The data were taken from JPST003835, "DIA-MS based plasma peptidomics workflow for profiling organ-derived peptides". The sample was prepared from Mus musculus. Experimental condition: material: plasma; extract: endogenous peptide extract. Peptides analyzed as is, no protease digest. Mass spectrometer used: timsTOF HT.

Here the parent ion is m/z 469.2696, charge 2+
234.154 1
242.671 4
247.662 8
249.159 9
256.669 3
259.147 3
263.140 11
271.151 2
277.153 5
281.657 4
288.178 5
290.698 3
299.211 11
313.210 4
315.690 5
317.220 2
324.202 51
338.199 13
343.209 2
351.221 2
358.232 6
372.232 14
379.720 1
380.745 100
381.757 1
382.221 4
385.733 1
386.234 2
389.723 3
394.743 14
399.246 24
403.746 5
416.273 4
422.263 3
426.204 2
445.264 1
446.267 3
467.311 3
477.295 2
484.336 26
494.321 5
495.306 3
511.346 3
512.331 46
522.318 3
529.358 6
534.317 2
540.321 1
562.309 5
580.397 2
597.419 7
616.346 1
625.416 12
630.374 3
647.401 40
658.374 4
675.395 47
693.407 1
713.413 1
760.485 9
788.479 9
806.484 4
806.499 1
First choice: RGGKLYLM, high, 98%
Mods: none
Chemical formula: C42H72N12O10S
Theoretical neutral mass: 936.5215 Da
Precursor error: +3.3 ppm
Intensity explained: 47%
Bonds covered: 5 of 7
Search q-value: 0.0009
Source protein: Peroxisomal coenzyme A diphosphatase NUDT7 (Nudt7, Q99P30)
Position in protein: 49-56
Taxon: Mus musculus
Residues the ladder does not order: R1-G3
Ion assignments: y2 at 263.14, y3 at 426.20, b3 at 271.15, b4 at 399.25, b5 at 512.33, b5^2 at 256.67, b6 at 675.40, b6^2 at 338.20, b7 at 788.48, b7^2 at 394.74, b4-NH3 at 382.22, b5-H2O at 494.32, b5-NH3 at 495.31, b5-H2O^2 at 247.66, b6-NH3 at 658.37, b7-H2O^2 at 385.73, b7-NH3^2 at 386.23, a5 at 484.34, a6 at 647.40, a7 at 760.49